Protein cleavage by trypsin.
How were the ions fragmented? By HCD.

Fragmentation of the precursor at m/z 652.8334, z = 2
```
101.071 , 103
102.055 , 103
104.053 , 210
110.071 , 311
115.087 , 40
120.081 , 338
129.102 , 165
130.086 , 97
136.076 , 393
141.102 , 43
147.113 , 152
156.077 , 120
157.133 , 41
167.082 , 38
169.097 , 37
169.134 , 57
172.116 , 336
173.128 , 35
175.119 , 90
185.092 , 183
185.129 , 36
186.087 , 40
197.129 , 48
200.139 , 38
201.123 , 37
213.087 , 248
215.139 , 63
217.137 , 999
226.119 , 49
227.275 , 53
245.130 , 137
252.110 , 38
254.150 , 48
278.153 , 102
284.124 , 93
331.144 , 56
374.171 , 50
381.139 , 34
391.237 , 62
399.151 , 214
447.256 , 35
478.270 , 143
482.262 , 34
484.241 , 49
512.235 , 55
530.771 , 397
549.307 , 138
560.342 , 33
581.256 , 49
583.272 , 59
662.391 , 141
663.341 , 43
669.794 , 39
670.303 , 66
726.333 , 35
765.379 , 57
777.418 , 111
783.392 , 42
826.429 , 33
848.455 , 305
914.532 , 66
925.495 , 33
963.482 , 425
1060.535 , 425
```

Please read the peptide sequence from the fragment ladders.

The uncharged mass of the precursor at m/z 652.8334 (2+) is 1303.652 Da.

y series, reading in from the C-terminus, initial value water plus a proton (19.018):
y1 147.113: +128.095 = K
y2 278.153: +131.040 = M
y3 391.237: +113.084 = L/I
y4 478.270: +87.033 = S
y5 549.307: +71.037 = A
y6 662.391: +113.084 = L/I
y7 777.418: +115.027 = D
y8 848.455: +71.037 = A
y9 963.482: +115.027 = D
y10 1060.535: +97.053 = P
Gap between the last y ion and the whole peptide (MH+): 244.12 = a mass that would fit F + P, or L/I + M

Result: [gap 244.12]PDADLASLMK, incomplete where a mass is shown. L = Leu or Ile.

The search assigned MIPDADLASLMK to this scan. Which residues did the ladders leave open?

Gap 244.12 -> MI (244.125)
Its calculated mass is 1303.652 Da, and the precursor gives 1303.652.

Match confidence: 0.99
Fragment ions: 104.053 [immonium M], 129.102 [y1-H2O], 130.086 [y1-NH3], 147.113 [y1], 157.133 [int LA-CO], 173.128 [int SL-CO], 185.092 [int PD-CO], 185.129 [int LA], 201.123 [int SL], 213.087 [int PD], 217.137 [a2], 245.130 [b2], 278.153 [y2], 284.124 [int PDA], 391.237 [y3], 399.151 [int PDAD], 478.270 [y4], 512.235 [int PDADL], 530.771 [y10^2+], 549.307 [y5], 583.272 [int PDADLA], 662.391 [y6], 777.418 [y7], 848.455 [y8], 963.482 [y9], 1060.535 [y10]